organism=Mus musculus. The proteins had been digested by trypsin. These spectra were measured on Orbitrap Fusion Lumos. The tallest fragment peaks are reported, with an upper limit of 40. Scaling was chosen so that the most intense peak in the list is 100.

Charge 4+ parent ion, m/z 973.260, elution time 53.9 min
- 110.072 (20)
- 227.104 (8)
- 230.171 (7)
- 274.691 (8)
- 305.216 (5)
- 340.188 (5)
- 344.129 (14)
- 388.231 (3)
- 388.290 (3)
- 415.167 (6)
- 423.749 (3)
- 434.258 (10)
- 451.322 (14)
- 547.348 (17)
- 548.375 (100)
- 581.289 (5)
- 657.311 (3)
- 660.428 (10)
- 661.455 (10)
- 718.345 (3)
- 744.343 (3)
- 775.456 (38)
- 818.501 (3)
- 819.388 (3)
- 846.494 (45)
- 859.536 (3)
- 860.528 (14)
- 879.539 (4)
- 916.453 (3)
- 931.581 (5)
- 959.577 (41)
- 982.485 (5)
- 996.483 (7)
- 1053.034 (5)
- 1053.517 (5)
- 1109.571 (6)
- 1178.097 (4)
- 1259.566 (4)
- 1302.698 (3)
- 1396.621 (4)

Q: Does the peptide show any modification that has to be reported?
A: Yes; a TMTpro tag on the N-terminus, carbamidomethylation on C15 and a TMTpro tag on K29.

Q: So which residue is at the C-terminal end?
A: Lysine, written K.

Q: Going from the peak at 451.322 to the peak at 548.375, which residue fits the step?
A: The residue mass of proline (P) is 97.053, which matches the gap of 97.053.

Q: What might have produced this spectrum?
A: (+304.21)-ELLDALPMDAYTHGC(+57.02)ILHPELTTDSMIPK(+304.21)
Match confidence: very high

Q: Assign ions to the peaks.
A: imm. H (110.072) | internal PE (227.104) | y2(2+) (274.691) | tag ion (305.216) | internal PEL (340.188) | internal PMD (344.129) | internal PMDA (415.167) | b1 (434.258) | y1 (451.322) | b2 (547.348) | y2 (548.375) | internal PELTTD (657.311) | b3 (660.428) | y3 (661.455) | b4 (775.456) | a5 (818.501) | b5 (846.494) | y5 (879.539) | a6 (931.581) | b6 (959.577) | b15(2+) (996.483) | b16(2+) (1053.034) | b17(2+) (1109.571) | b18(2+) (1178.097) | b9 (1302.698)

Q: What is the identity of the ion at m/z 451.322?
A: The peak at m/z 451.322 is y1: the last residue (K), charge 1+.

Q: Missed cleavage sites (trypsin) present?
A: Missed cleavages: none.

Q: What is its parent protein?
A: Ganglioside-induced differentiation-associated protein 1-like 1 (Gdap1l1, Q8VE33), residues 150 to 178.